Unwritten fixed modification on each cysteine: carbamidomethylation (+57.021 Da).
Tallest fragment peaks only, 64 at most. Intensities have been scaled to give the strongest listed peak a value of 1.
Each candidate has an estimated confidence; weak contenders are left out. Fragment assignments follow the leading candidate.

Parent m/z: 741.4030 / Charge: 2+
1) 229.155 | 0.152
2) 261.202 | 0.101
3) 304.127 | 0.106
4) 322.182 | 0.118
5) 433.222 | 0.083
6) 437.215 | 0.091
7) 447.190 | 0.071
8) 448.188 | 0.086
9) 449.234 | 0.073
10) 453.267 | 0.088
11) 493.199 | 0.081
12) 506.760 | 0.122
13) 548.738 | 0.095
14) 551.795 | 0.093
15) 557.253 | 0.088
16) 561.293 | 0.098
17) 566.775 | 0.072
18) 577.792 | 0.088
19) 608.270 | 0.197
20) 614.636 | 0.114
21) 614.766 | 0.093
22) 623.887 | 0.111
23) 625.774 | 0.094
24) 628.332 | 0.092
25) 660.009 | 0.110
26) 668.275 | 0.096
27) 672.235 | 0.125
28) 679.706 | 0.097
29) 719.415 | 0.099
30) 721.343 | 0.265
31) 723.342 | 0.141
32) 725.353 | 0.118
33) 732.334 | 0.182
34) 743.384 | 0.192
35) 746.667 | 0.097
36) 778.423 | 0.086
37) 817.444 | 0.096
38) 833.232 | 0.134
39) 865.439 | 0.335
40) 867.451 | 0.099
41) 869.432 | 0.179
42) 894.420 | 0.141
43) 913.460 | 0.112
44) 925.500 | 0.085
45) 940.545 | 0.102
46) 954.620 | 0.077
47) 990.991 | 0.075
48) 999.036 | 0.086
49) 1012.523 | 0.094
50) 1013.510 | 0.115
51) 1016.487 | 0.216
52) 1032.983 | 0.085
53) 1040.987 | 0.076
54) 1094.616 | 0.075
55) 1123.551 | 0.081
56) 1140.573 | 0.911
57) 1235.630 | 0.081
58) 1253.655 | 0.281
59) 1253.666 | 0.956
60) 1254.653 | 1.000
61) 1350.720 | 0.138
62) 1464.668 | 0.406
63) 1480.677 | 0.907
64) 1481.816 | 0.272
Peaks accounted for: {"y2": 229.155, "b4": 437.215, "b7": 865.439, "b7^2": 433.222, "b8": 1012.523, "b8^2": 506.760, "b9": 1140.573, "b10": 1253.655, "b11": 1350.720, "y4-NH3": 453.267, "b9-NH3": 1123.551}
Candidate: EAHVDVK[hydroxyisobutyryl]FQLPI
Estimated probability: 90%
Modifications: hydroxyisobutyrylation on K7 | Chemical formula: C69H108N16O20 | Monoisotopic mass: 1480.7926 Da | Intensity explained: 21% | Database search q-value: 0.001 | Source protein: Succinate--CoA ligase [ADP-forming] subunit beta, mitochondrial (Sucla2, Q9Z2I9) | Protein's organism: Mus musculus | Neutral mass: 1480.791 Da | Residues the ladder does not order: E1-V4, D5-K7

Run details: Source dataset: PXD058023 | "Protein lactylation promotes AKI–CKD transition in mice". Organism: Mus musculus. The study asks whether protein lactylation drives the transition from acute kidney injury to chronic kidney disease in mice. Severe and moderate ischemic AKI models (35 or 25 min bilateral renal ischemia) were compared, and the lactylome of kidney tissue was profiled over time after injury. Recorded for this sample: material: kidney. Digestion of the proteins employed trypsin. Which instrument? timsTOF Pro. The software merged each recognised isotope cluster into one peak at charge 1.